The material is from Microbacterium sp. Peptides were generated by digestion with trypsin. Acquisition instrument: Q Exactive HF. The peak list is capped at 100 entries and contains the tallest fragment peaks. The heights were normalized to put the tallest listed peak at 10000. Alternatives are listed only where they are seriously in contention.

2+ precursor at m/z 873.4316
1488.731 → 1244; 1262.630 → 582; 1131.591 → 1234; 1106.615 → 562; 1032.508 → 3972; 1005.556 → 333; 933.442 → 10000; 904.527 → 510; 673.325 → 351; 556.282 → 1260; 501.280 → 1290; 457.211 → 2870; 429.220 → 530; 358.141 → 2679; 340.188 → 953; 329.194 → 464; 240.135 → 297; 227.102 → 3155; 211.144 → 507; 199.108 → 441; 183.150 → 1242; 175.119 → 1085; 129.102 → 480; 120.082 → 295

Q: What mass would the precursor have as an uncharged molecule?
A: The expression (m/z − 1.00728) × 2 evaluates to 1744.849 Da.

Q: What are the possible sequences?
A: ASVPEMVVPYGDTAPGR
Match probability: 0.99
Also possible: none close

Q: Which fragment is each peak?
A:
175.119 → y1
199.108 → internal PE-28
227.102 → internal PE
240.135 → b3-18
329.194 → y3
457.211 → internal VPEM
501.280 → y5
556.282 → internal PEMVV
673.325 → y7
933.442 → y9
1032.508 → y10
1131.591 → y11
1262.630 → y12
1488.731 → y14

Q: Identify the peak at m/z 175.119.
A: Peak at m/z 175.119, assigned y1: the last residue (R), charge 1+.